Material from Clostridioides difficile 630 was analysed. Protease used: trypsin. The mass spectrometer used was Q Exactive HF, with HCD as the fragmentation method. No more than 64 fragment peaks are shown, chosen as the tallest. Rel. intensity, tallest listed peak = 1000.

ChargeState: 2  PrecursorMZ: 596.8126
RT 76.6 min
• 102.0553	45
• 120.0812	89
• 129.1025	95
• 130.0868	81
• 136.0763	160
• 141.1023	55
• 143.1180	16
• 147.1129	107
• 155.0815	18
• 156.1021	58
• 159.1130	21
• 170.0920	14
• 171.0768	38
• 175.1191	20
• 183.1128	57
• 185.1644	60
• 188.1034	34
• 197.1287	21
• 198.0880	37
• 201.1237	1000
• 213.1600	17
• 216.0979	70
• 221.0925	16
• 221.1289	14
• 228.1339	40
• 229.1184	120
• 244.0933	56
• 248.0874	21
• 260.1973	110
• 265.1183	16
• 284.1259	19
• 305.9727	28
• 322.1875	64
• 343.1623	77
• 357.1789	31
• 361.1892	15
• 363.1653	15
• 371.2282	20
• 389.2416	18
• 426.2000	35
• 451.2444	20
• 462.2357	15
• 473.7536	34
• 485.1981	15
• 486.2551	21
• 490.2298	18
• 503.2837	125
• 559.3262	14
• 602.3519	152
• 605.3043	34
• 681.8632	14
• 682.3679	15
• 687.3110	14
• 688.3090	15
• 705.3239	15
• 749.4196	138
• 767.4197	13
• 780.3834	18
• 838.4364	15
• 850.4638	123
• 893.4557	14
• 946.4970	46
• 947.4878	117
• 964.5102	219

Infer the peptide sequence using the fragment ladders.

At charge 2+, a precursor m/z of 596.8126 gives a neutral mass of 1191.611 Da.

The y series is read from the C-terminus and starts from water plus a proton (19.018):
y1 147.1129: +128.0951 = K
y2 260.1973: +113.0844 = L/I
y3 389.2416: +129.0443 = E
y4 503.2837: +114.0421 = N
y5 602.3519: +99.0682 = V
y6 749.4196: +147.0677 = F
y7 850.4638: +101.0442 = T
y8 964.5102: +114.0464 = N
Last y ion to whole peptide (MH+): 228.11 = possibly D + L/I, or E + V, or M + P

b ladder as read from the N-terminus, with a proton (1.007) as the base:
b2 229.1184: +228.1111 = possibly D + L/I, or E + V, or M + P
b3 343.1623: +114.0439 = N

So far the sequence reads [228.1111]NTFVNELK, with masses in place of the unread parts. I and L are not distinguished.

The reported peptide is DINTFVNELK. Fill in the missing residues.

DI weighs 228.111, for the gap of 228.1111.
Calculated mass 1191.614 Da; observed 1191.611 Da.

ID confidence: confident
Fragment assignments: a(2) = 201.1237, y(8) = 964.5102, y(5) = 602.3519, y(6) = 749.4196, y(4) = 503.2837, y(7) = 850.4638, b(2) = 229.1184, y(8)-NH3 = 947.4878, y(2) = 260.1973, y(1) = 147.1129, y(1)-H2O = 129.1025, F immonium = 120.0812, y(1)-NH3 = 130.0868, b(3) = 343.1623, internal NT = 216.0979, internal NE = 244.0933, y(8)-H2O = 946.4970, E immonium = 102.0553, internal IN = 228.1339, internal NT-H2O = 198.0880, b(4)-H2O = 426.2000, internal NT-CO = 188.1034, y(8)-H2O^2 = 473.7536, internal NEL = 357.1789, y(4)-NH3 = 486.2551, y(3)-H2O = 371.2282, internal FVNE = 490.2298, y(3) = 389.2416, internal NTFV = 462.2357, internal FVN = 361.1892, internal NTF = 363.1653